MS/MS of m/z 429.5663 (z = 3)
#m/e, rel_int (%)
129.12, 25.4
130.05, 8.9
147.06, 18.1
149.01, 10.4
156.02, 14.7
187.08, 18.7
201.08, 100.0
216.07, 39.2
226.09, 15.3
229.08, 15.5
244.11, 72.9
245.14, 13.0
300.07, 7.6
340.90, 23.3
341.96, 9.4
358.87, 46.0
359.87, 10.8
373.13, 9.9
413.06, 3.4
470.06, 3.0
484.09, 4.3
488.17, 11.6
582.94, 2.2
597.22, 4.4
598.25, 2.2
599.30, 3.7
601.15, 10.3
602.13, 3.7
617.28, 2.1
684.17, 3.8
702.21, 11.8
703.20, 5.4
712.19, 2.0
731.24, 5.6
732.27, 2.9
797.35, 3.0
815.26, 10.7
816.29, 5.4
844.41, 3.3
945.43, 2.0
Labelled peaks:
147.06 y1
244.11 y2
731.24 y6
844.41 y7
945.43 y8
229.08 b2
129.12 y1-H2O
226.09 y2-H2O
599.30 y5-NH3
201.08 a2
732.27 y6 isotope
Call: DLLTLDEKDPK
Estimated confidence: very strong
Modifications: none | Explained intensity: 47% | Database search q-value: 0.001 | Neutral mass: 1285.677 Da | Order taken from the database: D1-L2, D6-D9

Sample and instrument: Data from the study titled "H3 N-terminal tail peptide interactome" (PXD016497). Taxonomy: Xenopus laevis. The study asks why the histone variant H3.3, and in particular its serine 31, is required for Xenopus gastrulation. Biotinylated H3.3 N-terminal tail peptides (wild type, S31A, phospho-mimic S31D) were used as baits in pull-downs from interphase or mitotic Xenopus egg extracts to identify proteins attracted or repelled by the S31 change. Digest: trypsin. MS instrument: Orbitrap Fusion | fragmentation: HCD. Fragments were measured at unit resolution, so match them within 0.5 m/z.